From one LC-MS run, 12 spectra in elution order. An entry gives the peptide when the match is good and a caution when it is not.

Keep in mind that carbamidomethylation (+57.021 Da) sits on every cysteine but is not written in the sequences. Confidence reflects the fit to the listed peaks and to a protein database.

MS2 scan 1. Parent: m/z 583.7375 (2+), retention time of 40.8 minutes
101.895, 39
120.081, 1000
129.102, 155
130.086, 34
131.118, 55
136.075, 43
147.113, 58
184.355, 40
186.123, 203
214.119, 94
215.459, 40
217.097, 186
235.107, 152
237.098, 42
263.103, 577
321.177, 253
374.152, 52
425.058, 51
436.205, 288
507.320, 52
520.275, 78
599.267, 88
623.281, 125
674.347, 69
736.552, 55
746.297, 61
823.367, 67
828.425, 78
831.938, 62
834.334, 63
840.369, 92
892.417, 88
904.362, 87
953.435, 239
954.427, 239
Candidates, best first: {"FDASM(ox)YN(deam)SSK": 0.99}
Monoisotopic mass: 1165.4598 Da; Cleavages seen: 6 of 9; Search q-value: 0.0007
What each peak is: 120.081 imm F, 129.102 y1-H2O, 130.086 y1-NH3, 136.075 imm Y, 147.113 y1, 235.107 a2, 263.103 b2, 321.177 y3, 436.205 y4, 599.267 y5, 746.297 y6, 840.369 y8-CH4SO

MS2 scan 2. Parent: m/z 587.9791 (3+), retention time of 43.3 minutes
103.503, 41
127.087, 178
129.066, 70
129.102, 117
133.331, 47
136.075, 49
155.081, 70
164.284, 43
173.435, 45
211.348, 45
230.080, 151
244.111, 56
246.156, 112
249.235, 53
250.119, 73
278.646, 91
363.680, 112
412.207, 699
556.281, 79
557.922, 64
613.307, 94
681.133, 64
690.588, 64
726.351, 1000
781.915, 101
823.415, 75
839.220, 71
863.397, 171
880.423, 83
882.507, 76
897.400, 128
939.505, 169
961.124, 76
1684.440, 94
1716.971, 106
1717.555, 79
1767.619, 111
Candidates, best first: {"AGATGKP(ox)GLLGPP(ox)GPP(ox)GGGR": 0.35, "other": 0.65}
What each peak is: 127.087 GP-CO internal, 129.066 b2, 155.081 GP internal, 278.646 y6++, 363.680 y8++, 412.207 y9++, 556.281 y6, 613.307 y7, 726.351 y8, 781.915 y17++, 823.415 y9, 863.397 y10-NH3, 880.423 y10, 882.507 b10

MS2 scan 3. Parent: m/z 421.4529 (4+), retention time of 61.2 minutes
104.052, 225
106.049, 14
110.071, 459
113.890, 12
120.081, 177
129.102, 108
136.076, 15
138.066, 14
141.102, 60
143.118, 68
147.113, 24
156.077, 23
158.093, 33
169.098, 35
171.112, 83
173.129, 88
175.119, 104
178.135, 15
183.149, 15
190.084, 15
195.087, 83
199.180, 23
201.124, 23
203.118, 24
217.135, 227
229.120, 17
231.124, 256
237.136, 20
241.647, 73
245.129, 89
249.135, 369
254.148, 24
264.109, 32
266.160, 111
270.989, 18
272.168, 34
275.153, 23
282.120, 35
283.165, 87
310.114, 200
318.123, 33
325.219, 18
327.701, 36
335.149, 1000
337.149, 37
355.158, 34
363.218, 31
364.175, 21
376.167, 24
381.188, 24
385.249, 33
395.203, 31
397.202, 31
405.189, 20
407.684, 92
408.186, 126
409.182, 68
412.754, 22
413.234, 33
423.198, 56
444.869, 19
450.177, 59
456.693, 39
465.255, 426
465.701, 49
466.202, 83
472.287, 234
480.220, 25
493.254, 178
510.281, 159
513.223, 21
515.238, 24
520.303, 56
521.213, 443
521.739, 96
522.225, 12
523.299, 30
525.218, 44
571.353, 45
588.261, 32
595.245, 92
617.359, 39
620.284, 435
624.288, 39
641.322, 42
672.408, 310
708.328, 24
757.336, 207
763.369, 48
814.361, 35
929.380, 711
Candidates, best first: {"KHPFMIN(deam)GHVADCR": 0.90}
Monoisotopic mass: 1681.7817 Da; Cleavages seen: 12 of 13
What each peak is: 104.052 imm M, 110.071 imm H, 120.081 imm F, 143.118 VA-CO internal, 158.093 y1-NH3, 171.112 VA internal, 175.119 y1, 195.087 GH internal, 217.135 PF-CO internal, 237.136 HV internal, 245.129 PF internal, 249.135 b2-NH3, 266.160 b2, 310.114 N(deam)GH internal, 318.123 y2-NH3, 335.149 y2, 363.218 b3, 376.167 PFM internal, 407.684 y7++, 409.182 N(deam)GHV internal, 423.198 IN(deam)GH internal, 450.177 y3, 493.254 b4-NH3, 510.281 b4, 513.223 y9-NH3++, 521.213 y4, 521.739 y9++, 620.284 y5, 624.288 b5-NH3, 641.322 b5, 757.336 y6, 814.361 y7, 929.380 y8

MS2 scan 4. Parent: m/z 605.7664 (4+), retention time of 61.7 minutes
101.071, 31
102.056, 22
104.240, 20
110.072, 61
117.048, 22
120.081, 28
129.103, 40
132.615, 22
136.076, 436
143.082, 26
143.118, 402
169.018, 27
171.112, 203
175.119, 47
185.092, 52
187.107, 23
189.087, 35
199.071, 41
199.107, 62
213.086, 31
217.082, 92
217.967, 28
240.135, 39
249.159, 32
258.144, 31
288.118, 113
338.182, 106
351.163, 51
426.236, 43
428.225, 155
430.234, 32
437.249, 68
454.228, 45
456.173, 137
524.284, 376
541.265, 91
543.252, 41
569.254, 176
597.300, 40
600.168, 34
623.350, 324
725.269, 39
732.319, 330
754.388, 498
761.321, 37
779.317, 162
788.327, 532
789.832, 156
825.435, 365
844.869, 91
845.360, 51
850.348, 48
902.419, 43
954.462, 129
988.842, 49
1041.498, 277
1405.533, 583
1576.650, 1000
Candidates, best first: {"DPEGGIYLGLCRPCECN(deam)GHSK": 0.90}
Monoisotopic mass: 2419.0355 Da; Cleavages seen: 9 of 20; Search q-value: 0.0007
What each peak is: 102.056 imm E, 110.072 imm H, 129.103 y1-H2O, 136.076 imm Y, 185.092 a2, 213.086 b2, 428.225 y4, 454.228 PEGGI internal, 456.173 b5, 541.265 a6, 543.252 y5, 569.254 b6, 732.319 b7, 779.317 y13-H2O++, 788.327 y13++, 844.869 y14++, 902.419 b9, 1405.533 y11

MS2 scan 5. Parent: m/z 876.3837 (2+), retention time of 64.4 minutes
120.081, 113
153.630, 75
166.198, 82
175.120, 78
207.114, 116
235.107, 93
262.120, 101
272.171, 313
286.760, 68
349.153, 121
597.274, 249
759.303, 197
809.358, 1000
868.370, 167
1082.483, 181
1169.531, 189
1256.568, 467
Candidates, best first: {"SFNFSSATTPN(deam)MYQR": 0.95}
Monoisotopic mass: 1750.7621 Da; Cleavages seen: 8 of 14; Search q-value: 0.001
What each peak is: 120.081 imm F, 175.120 y1, 207.114 a2, 235.107 b2, 262.120 FN internal, 349.153 b3, 597.274 y4, 809.358 y6, 1082.483 y9, 1169.531 y10, 1256.568 y11

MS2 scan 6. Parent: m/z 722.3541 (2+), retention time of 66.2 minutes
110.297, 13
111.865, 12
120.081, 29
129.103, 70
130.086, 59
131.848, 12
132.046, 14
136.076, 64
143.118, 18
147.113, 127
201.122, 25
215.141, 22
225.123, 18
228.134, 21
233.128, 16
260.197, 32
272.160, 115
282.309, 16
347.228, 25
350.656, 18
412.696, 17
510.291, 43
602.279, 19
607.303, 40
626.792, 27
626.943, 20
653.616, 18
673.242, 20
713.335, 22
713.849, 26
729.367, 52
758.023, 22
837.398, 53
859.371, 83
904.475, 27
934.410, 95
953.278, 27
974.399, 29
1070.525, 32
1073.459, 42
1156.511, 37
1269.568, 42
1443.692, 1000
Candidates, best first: {"TGLVVDPDDYSIK with a sodium ion in place of a proton (+21.982 Da) (unlocalised)": 0.90}
What each peak is: 129.103 y1-H2O, 130.086 y1-NH3, 136.076 imm Y, 147.113 y1, 260.197 y2, 272.160 b3, 347.228 y3, 510.291 y4, 607.303 b6, 837.398 y7, 934.410 b9, 974.399 y8, 1073.459 y9, 1443.692 p

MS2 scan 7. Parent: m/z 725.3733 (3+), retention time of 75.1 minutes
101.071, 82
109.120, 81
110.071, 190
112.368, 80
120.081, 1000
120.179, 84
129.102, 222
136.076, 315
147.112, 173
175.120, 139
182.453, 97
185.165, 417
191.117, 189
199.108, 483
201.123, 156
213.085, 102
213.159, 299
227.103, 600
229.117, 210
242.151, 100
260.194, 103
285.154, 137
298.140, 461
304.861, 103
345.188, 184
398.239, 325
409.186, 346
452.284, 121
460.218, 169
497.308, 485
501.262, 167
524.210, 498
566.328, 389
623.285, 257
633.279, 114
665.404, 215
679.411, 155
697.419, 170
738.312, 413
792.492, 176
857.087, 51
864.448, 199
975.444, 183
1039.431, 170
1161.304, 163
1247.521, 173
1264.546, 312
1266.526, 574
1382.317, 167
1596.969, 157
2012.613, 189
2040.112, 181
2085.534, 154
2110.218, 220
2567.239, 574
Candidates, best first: {"VIQGVLLSVPEATEDVN(deam)SM(ox)R": 0.95}
Monoisotopic mass: 2173.0936 Da; Cleavages seen: 10 of 19; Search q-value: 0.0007
What each peak is: 101.071 imm Q, 175.120 y1, 185.165 a2, 213.159 b2, 285.154 QGV internal, 298.140 PEA internal, 345.188 y3-CH4SO, 398.239 b4, 409.186 y3, 460.218 y4-CH4SO, 497.308 b5, 524.210 y4, 623.285 y5, 633.279 y11++, 738.312 y6, 792.492 b8-H2O, 975.444 y9-CH4SO, 1039.431 y9, 1247.521 y11-H2O

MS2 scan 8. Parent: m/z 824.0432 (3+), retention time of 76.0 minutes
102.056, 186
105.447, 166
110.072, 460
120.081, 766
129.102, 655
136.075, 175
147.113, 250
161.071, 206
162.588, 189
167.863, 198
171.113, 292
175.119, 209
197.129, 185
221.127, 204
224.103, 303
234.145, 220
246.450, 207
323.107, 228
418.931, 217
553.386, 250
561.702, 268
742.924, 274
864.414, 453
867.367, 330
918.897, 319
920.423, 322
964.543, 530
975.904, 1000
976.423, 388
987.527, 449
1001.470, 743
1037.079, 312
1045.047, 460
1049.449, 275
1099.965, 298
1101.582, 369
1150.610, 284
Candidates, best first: {"IGTTFNSQDWTW(diox)HQDEIFGR": 0.20, "IGTTFNSQDW(diox)TWHQDEIFGR": 0.15, "other": 0.65}
Too few site-determining ions to place the modification firmly.
What each peak is for the leading candidate: 102.056 imm E, 110.072 imm H, 120.081 imm F, 171.113 b2, 175.119 y1, 864.414 y7, 918.897 y14++, 975.904 y15++, 1001.470 y8, 1049.449 y16++, 1099.965 y17++

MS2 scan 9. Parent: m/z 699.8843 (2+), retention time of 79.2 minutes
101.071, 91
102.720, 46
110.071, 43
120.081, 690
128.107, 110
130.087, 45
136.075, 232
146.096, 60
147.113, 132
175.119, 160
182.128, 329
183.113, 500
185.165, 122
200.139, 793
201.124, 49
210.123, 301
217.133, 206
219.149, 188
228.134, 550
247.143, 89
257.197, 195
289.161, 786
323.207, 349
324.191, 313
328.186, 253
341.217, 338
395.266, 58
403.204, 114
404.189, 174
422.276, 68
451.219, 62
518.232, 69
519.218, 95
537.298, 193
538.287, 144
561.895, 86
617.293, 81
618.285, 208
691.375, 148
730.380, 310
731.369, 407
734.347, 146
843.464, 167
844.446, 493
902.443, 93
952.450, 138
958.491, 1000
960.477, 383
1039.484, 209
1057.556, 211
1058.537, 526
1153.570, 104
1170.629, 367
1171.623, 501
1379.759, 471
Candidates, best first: {"QVLVDLLVDN(deam)NR": 0.95}
Monoisotopic mass: 1397.7514 Da; Cleavages seen: 9 of 11; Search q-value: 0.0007
What each peak is: 101.071 a1, 175.119 y1, 200.139 a2, 210.123 b2-H2O, 228.134 b2, 289.161 y2, 323.207 b3-H2O, 324.191 b3-NH3, 328.186 LVD internal, 341.217 b3, 404.189 y3, 422.276 b4-H2O, 519.218 y4, 537.298 b5-H2O, 538.287 b5-NH3, 618.285 y5, 691.375 p-NH3++, 731.369 y6, 844.446 y7, 1058.537 y9, 1171.623 y10

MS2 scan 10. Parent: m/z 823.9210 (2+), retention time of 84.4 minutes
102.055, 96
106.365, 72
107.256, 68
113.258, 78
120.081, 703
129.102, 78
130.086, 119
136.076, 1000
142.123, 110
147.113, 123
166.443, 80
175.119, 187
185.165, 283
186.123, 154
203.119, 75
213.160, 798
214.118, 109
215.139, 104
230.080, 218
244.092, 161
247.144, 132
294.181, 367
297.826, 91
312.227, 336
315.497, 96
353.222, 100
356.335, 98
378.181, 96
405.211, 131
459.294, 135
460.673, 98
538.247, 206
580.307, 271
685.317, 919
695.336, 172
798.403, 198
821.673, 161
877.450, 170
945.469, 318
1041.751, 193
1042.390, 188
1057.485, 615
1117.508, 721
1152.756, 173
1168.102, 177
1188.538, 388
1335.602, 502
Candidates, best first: {"VLVFMSQFN(deam)EYIR": 0.99}
Monoisotopic mass: 1645.8174 Da; Cleavages seen: 7 of 12; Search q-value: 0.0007
What each peak is: 102.055 imm E, 120.081 imm F, 136.076 imm Y, 175.119 y1, 185.165 a2, 213.160 b2, 247.144 VF internal, 312.227 b3, 378.181 VFM internal, 459.294 b4, 580.307 y4, 695.336 y5, 1057.485 y8, 1188.538 y9, 1335.602 y10

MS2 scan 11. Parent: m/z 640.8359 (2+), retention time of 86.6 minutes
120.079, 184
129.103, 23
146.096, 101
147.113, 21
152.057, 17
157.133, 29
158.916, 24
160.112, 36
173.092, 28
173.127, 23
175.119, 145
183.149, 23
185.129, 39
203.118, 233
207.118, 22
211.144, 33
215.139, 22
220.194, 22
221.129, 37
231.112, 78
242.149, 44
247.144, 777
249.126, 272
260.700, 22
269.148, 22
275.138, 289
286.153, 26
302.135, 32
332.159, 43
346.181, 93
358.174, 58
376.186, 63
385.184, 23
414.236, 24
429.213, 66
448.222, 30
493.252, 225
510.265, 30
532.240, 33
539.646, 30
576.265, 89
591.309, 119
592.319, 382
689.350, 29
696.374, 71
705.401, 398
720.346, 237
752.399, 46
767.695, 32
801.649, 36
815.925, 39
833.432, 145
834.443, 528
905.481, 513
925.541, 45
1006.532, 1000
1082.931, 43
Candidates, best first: {"(+26)-TFTAEIVFGNR": 0.80, "other": 0.20}
What each peak is: 120.079 imm F, 173.092 TA internal, 175.119 y1, 247.144 a2, 275.138 b2, 302.135 TAE internal, 346.181 y3, 358.174 b3-H2O, 376.186 b3, 429.213 b4-H2O, 493.252 y4, 576.265 b5, 592.319 y5, 689.350 b6, 705.401 y6, 834.443 y7, 905.481 y8, 1006.532 y9

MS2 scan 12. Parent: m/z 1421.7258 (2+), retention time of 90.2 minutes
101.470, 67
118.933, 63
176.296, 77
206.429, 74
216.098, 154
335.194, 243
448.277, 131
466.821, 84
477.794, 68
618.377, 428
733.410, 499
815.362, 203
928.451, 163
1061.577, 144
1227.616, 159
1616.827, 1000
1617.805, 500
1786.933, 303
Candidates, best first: {"SQIGEWNIQGLPTDELSIQN(deam)GIISTK": 0.90}
Monoisotopic mass: 2841.4396 Da; Cleavages seen: 10 of 25; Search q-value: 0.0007
What each peak is: 216.098 b2, 335.194 y3, 448.277 y4, 618.377 y6, 733.410 y7, 815.362 b7, 928.451 b8, 1061.577 y10, 1616.827 y15, 1786.933 y17

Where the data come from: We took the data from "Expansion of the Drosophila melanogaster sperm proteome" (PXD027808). Taxon: Drosophila melanogaster. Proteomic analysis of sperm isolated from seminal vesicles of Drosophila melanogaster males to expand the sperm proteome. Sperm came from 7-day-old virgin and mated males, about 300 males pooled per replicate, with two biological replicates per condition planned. Sample conditions: strain: w1118; material: sperm from seminal vesicles; time: 7 days old; medium: cornmeal medium. The sample was digested using trypsin. The peptides were measured on Q Exactive.